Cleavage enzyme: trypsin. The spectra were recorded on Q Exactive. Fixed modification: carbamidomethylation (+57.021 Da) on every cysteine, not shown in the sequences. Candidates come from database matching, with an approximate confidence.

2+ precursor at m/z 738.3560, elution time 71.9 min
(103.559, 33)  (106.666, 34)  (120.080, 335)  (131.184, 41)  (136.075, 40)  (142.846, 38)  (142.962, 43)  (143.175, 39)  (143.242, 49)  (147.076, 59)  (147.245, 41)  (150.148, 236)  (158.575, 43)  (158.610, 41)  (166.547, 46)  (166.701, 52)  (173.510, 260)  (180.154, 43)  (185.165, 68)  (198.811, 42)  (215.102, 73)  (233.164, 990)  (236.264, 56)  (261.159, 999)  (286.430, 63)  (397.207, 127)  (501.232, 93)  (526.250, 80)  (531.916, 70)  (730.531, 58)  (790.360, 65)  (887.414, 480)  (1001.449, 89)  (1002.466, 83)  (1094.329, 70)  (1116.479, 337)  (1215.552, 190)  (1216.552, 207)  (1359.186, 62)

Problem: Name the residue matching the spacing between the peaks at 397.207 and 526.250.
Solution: Here the gap is 129.043, a match for glutamate (E) with its residue mass of 129.043.

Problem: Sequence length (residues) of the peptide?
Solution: It contains 12 residues.

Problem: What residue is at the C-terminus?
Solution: Lysine (K).

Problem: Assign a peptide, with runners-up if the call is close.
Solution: FLVDNPYTESYK
Confidence: confident

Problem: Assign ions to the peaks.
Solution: b2 at 261.159, a2 at 233.164, y7 at 887.414, y9 at 1116.479, imm. F at 120.080, y10 13C at 1216.552, y10 at 1215.552, y3 at 397.207, y8²⁺ at 501.232, y8 at 1001.449, y4 at 526.250, internal-VD at 215.102, y6 at 790.360, imm. Y at 136.075

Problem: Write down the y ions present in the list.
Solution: y3, y4, y6, y7, y8, y9 and y10.

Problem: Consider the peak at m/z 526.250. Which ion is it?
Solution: The signal at m/z 526.250 is annotated y4: the last 4 residues (ESYK), charge 1+.

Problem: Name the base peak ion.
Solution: The peak at m/z 261.159 is the ion b2, which here means the first 2 residues (FL), charge 1+.

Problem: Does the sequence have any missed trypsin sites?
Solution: The peptide contains none.